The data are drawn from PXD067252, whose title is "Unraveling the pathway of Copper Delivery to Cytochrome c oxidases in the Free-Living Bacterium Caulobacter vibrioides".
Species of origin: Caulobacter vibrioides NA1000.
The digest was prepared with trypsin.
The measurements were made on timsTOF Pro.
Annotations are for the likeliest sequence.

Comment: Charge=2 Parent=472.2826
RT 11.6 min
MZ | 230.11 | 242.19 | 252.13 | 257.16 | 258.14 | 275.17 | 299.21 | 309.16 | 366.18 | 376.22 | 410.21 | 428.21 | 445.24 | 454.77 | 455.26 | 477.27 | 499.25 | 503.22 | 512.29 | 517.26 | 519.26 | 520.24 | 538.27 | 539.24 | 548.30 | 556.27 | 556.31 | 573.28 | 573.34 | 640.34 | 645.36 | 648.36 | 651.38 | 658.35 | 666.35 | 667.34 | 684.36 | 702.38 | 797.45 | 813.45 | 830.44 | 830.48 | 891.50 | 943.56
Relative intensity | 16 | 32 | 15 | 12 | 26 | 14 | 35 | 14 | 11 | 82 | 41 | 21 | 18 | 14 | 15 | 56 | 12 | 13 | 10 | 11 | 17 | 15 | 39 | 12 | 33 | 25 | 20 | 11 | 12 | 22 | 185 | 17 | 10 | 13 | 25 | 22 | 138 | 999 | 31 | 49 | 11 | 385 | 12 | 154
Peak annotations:
int TQ	230.11
b2	242.19
y2-H2O	257.16
y2-NH3	258.14
y2	275.17
b3	299.21
y3	376.22
y4	477.27
int PATTQ	499.25
y5	548.30
y6	645.36
b7-H2O	651.38
y7	702.38
b8	797.45
y8-NH3	813.45
y8	830.48
precursor	943.56
Suggested sequence: IKGPATTQK (very strong, 99%)
Mass error: +0.9 ppm | Share of listed intensity explained: 78% | Bonds covered: 8 of 8 | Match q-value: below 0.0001 | From protein: Cell division protein DipM (dipM, A0A0H3C9Q9) | Residues: 337-345 | Organism: Caulobacter vibrioides | Neutral mass: 942.551 Da | Residues the ladder does not order: none